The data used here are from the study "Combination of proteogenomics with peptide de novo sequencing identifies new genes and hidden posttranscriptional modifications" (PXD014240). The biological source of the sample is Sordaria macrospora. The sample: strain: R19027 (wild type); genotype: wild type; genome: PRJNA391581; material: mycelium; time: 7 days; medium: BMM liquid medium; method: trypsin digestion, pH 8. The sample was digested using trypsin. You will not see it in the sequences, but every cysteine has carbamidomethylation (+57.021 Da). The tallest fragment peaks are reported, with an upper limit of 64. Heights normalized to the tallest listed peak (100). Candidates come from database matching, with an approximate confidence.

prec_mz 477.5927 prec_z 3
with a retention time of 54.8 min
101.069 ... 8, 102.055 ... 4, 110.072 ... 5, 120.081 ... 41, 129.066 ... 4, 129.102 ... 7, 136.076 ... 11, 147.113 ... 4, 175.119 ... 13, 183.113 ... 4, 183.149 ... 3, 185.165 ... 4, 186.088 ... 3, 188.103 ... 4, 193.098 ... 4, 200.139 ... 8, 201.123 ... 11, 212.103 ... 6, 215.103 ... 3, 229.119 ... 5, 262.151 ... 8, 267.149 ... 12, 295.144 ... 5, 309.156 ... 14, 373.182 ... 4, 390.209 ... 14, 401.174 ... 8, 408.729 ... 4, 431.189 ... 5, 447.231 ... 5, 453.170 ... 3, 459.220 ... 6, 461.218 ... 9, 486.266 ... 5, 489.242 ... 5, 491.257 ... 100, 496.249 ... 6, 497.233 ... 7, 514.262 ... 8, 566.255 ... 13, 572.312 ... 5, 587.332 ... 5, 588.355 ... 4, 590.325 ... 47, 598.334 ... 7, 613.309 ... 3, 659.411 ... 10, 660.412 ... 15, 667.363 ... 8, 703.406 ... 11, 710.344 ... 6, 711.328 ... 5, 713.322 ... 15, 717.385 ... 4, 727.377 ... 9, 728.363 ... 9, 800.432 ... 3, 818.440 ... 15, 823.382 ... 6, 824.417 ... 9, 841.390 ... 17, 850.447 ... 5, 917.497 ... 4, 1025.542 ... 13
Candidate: NTQGLVDLVTQSR
Certainty: 99%
Modified residues: none | Monoisotopic mass: 1429.7525 Da | Cleavages seen: 9 of 12 | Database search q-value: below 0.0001 | Protein: PCI domain-containing protein (SMACR_02340, A0A8S8ZYV4) | Protein positions: 63-75 | Observed mass: 1429.756 Da | Order taken from the database: N1-G4
Matched peaks:
mz,ion
175.119,y1
262.151,y2
390.209,y3
491.257,y4
590.325,y5
703.406,y6
818.440,y7
917.497,y8
401.174,b4
514.262,b5
728.363,b7
373.182,y3-17
572.312,y5-18
800.432,y7-18
496.249,b5-18
497.233,b5-17
710.344,b7-18
711.328,b7-17
824.417,b8-17
188.103,a2
486.266,a5
183.113,internal VT-18
186.088,internal QG
201.123,internal VT
215.103,internal VD
229.119,internal DL